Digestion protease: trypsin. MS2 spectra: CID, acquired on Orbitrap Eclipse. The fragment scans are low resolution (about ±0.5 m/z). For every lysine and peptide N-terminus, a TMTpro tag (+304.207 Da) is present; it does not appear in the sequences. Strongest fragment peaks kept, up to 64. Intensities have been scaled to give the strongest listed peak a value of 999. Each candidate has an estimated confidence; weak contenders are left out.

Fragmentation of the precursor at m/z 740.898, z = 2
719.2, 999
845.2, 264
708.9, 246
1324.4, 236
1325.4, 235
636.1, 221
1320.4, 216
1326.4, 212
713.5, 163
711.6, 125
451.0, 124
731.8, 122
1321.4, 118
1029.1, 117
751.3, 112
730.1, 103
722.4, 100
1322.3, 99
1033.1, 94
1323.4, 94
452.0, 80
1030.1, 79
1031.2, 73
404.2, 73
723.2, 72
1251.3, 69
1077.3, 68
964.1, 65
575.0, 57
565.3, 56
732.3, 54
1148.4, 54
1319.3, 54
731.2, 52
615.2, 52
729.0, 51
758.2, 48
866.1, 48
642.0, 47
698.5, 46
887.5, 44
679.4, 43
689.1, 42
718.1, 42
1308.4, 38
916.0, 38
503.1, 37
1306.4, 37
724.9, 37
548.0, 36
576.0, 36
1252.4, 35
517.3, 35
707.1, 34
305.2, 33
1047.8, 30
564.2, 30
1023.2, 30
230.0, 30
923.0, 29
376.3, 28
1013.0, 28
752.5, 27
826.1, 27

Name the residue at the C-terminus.
Lysine (K).

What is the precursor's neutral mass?
1479.781 Da = 2 × (m/z − 1.00728).

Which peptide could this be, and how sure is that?
FYDDANK
Estimated confidence: 0.98

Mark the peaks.
451.0 [y(1)+], 452.0 [b(1)+], 565.3 [y(2)+], 615.2 [b(2)+], 636.1 [y(3)+], 730.1 [b(3)+], 731.2 [b(3)+ 13C], 731.8 [p-H2O++], 751.3 [y(4)+], 845.2 [b(4)+], 1029.1 [y(6)+]

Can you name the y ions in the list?
y1, y2, y3, y4 and y6.

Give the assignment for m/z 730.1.
Ion b(3)+ is the peak at m/z 730.1: the first 3 residues (FYD), charge 1+.

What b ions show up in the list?
b1, b2, b3 and b4.